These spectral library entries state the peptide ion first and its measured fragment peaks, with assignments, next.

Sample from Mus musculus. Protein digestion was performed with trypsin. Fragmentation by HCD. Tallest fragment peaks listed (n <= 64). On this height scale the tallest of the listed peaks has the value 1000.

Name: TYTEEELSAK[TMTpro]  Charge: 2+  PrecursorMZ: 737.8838
- 136.08, 92 "immonium Y"
- 140.07, 18
- 175.12, 30
- 185.09, 21
- 203.10, 56 "internal TE-28"
- 213.09, 61 "internal TE-18"
- 230.17, 33
- 231.10, 191 "internal TE"
- 233.18, 25
- 237.12, 357 "a2"
- 241.08, 66 "internal EE-18"
- 247.11, 30 "b2-18"
- 259.09, 109 "internal EE"
- 265.12, 180 "b2"
- 305.21, 32 "intact tag"
- 324.12, 19
- 326.17, 17
- 342.13, 57 "internal TEE-18"
- 348.15, 91 "b3-18"
- 360.14, 142 "internal TEE"
- 366.17, 63 "b3"
- 370.12, 35 "internal EEE-18"
- 372.18, 31 "internal EEL"
- 376.15, 32
- 388.13, 59 "internal EEE"
- 388.29, 23
- 450.32, 17
- 451.32, 501 "y1"
- 455.21, 24
- 459.19, 38
- 471.17, 43
- 477.20, 78 "b4-18"
- 489.18, 88 "internal TEEE"
- 495.21, 36 "b4"
- 505.19, 22
- 522.36, 513 "y2"
- 523.20, 21 "internal YTEE"
- 582.87, 33
- 584.25, 23
- 588.23, 35
- 591.38, 42 "y3-18"
- 602.27, 18
- 606.24, 81 "b5-18"
- 608.39, 31
- 609.39, 1000 "y3"
- 624.25, 40 "b5"
- 652.24, 22
- 704.46, 27 "y4-18"
- 705.87, 94
- 717.27, 45
- 722.47, 494 "y4"
- 728.88, 25 "prec-18(2+)"
- 735.28, 99 "b6-18"
- 753.29, 59 "b6"
- 830.35, 19
- 833.50, 59 "y5-18"
- 848.37, 47 "b7-18"
- 851.52, 286 "y5"
- 866.38, 18 "b7"
- 962.55, 49 "y6-18"
- 980.56, 225 "y6"
- 1091.59, 26 "y7-18"
- 1109.60, 89 "y7"
- 1210.65, 95 "y8"
Est. probability: 99%

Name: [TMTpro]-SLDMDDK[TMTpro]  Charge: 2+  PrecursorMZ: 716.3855
- 141.07, 21
- 141.18, 33
- 141.29, 38
- 141.63, 21
- 141.74, 26
- 141.85, 22
- 179.17, 30
- 230.17, 237
- 232.18, 65
- 233.18, 108
- 305.21, 173 "intact tag"
- 364.25, 28 "a1"
- 388.29, 65
- 392.25, 213 "b1"
- 434.26, 46
- 451.32, 470 "y1"
- 477.34, 31 "a2"
- 487.32, 28 "b2-18"
- 505.33, 119 "b2"
- 508.34, 133
- 533.32, 46
- 566.35, 372 "y2"
- 620.36, 574 "b3"
- 623.37, 41
- 681.37, 149 "y3"
- 707.38, 170 "prec-18(2+)"
- 751.40, 128 "b4"
- 809.44, 47
- 812.42, 419 "y4"
- 866.43, 448 "b5"
- 899.48, 36
- 924.46, 127
- 927.44, 201 "y5"
- 967.42, 21
- 981.45, 571 "b6"
- 998.47, 22
- 998.55, 22
- 999.46, 101
- 1038.45, 26
- 1040.53, 165 "y6"
- 1109.54, 24
- 1127.56, 172
- 1181.57, 28
- 1184.58, 30
- 1198.60, 29
- 1199.59, 117
- 1202.60, 162
- 1241.61, 21
- 1251.63, 31
- 1252.62, 80
- 1253.61, 136
- 1255.63, 29
- 1256.62, 60
- 1257.62, 78
- 1259.63, 67
- 1269.64, 482
- 1270.63, 952
- 1271.63, 1000
- 1274.64, 598
- 1275.64, 669
- 1297.63, 22
- 1298.63, 24
- 1300.63, 24
- 1302.64, 28
Est. probability: 99%

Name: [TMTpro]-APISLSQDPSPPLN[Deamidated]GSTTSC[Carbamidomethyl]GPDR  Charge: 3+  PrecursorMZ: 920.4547
- 157.10, 68 "internal PS-28"
- 167.08, 53 "internal PS-18"
- 173.13, 23 "internal IS-28"
- 175.12, 112 "y1"
- 183.15, 75 "internal PI-28"
- 185.09, 61 "internal PS"
- 201.12, 23 "internal IS"
- 211.14, 27 "internal PI"
- 213.09, 25 "internal DP"
- 216.10, 52 "internal SQ"
- 244.09, 47 "internal QD"
- 270.14, 21
- 300.12, 22 "internal DPS"
- 305.21, 25 "intact tag"
- 308.20, 33 "internal PPL"
- 313.09, 20
- 314.10, 49
- 326.17, 37 "internal PLN[Deamidated]"
- 328.21, 28
- 331.12, 92 "internal SQD"
- 348.26, 39 "a1"
- 376.25, 308 "b1"
- 384.75, 22
- 423.22, 130 "internal PPLN[Deamidated]"
- 444.22, 61 "y4"
- 531.24, 24
- 558.39, 43 "a3"
- 586.39, 217 "b3"
- 604.25, 41 "y5"
- 655.41, 125 "b4-18"
- 673.42, 231 "b4"
- 681.80, 96 "y13(2+)"
- 691.28, 76 "y6"
- 721.32, 56 "y14-18(2+)"
- 730.33, 1000 "y14(2+)"
- 741.38, 60
- 758.51, 31 "a5"
- 768.50, 63 "b5-18"
- 786.51, 174 "b5"
- 792.33, 61 "y7"
- 822.37, 40 "y16(2+)"
- 855.53, 41 "b6-18"
- 873.54, 94 "b6"
- 893.38, 72 "y8"
- 980.41, 45 "y9"
- 983.59, 33 "b7-18"
- 1001.60, 80 "b7"
- 1037.43, 337 "y10"
- 1098.61, 22 "b8-18"
- 1116.62, 373 "b8"
- 1152.46, 202 "y11"
- 1265.54, 70 "y12"
- 1272.72, 32 "a10"
- 1282.70, 45 "b10-18"
- 1285.54, 44
- 1300.71, 182 "b10"
- 1344.59, 22 "y13-18"
- 1362.60, 239 "y13"
- 1441.64, 32 "y14-18"
- 1459.65, 262 "y14"
- 1546.68, 54 "y15"
- 1625.73, 25 "y16-18"
- 1643.73, 234 "y16"
- 1758.76, 25 "y17"
Est. probability: 99%